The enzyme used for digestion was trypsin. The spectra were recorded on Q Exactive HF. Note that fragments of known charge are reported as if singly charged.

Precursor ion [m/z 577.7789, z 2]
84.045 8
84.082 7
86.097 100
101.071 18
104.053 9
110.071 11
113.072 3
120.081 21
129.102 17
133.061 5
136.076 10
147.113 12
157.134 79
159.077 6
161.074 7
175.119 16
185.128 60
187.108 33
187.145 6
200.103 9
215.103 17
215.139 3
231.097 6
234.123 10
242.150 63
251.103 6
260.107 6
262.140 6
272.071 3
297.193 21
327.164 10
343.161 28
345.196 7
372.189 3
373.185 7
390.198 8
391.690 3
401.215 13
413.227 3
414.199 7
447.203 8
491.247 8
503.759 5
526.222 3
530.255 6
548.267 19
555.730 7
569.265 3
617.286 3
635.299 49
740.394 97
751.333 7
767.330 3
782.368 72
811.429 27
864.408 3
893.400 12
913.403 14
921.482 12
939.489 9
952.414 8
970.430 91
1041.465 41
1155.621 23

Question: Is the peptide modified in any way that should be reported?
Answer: No, nothing to report.

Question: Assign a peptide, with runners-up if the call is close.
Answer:
- LAGMFSGTQDK [99%]

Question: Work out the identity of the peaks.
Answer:
y1	147.113
y2	262.140
y3	390.198
y4	491.247
y5	548.267
y6	635.299
y7	782.368
y7^2+	391.690
y8	913.403
y9	970.430
y10	1041.465
b2	185.128
b3	242.150
y1-H2O	129.102
y3-H2O	372.189
y5-H2O	530.255
y6-H2O	617.286
y9-H2O	952.414
a2	157.134
precursor-NH3^2+	569.265
internal GT	159.077
internal AGM	260.107
imm. Q-NH3	84.045
imm. K-NH3	84.082
imm. L/I	86.097
imm. Q	101.071
imm. M	104.053
imm. F	120.081

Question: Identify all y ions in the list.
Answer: y1, y2, y3, y4, y5, y6, y7, y8, y9 and y10.

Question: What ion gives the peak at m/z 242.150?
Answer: Peak at m/z 242.150, assigned b3: the first 3 residues (LAG), charge 1+.

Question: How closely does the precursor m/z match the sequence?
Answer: The calculated m/z equals 577.7792; accordingly, the error equals -0.4 ppm.

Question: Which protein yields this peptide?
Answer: LIM domain-containing protein WLIM2a (WLIN2A, O04193), residues 98 to 108.